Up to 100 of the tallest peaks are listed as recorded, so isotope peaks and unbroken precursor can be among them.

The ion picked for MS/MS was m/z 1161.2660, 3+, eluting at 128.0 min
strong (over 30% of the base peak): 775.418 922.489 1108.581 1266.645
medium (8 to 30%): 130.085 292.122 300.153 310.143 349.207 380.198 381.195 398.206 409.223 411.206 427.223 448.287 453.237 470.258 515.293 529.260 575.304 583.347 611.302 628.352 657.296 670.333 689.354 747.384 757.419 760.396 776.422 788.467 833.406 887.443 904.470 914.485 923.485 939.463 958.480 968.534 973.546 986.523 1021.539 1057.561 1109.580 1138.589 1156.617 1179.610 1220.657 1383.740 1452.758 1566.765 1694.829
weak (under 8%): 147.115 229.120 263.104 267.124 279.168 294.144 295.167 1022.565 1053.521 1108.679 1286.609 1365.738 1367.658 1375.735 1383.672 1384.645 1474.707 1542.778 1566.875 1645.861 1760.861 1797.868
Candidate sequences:
1. VSTLNISGDVAVNLSGFLQNWSASVFPTEVTTK, 0.99
Modifications: none; Chemical formula: C156H245N39O51; Calculated mass: 3480.7777 Da; Precursor mass error: -0.4 ppm; Intensity explained: 57%; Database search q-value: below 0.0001; Source protein: Uncharacterized protein lgals4 isoform X3 (lgals4, A0A9R0BDJ3); Location: 837-869; Neutral mass: 3480.776 Da
Peak assignments: y1-NH3 130.085 | y1 147.115 | internal EV 229.120 | y3 349.207 | y8-NH3 2+ 453.237 | y7-H2O 757.419 | y7 775.418 | y7 isotope 776.422 | b9 887.443 | y16 2+ 904.470 | y8 922.489 | y8 isotope 923.485 | b10 986.523 | y9 1021.539 | b11 1057.561 | y10 1108.581 | y10 isotope 1109.580 | b12-H2O 1138.589 | b12 1156.617 | y11 1179.610 | y12 1266.645 | b14-H2O 1365.738 | b14 1383.740 | y13 1452.758 | y14 1566.765 | y15 1694.829

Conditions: Material from Cyprinus carpio was analysed. The study examines how common carp skin mucus proteins change after exposure to the ciliate parasite Ichthyophthirius multifiliis. Fish were exposed by cohabitation with naturally infected gourami, and their skin mucus was sampled at 1 and 9 days post-exposure, alongside non-exposed controls (3 fish per group). Sample conditions: material: skin mucus; treatment: non-exposed control; group: non-exposed control. Protease: trypsin. Spectrometer: TripleTOF 5600.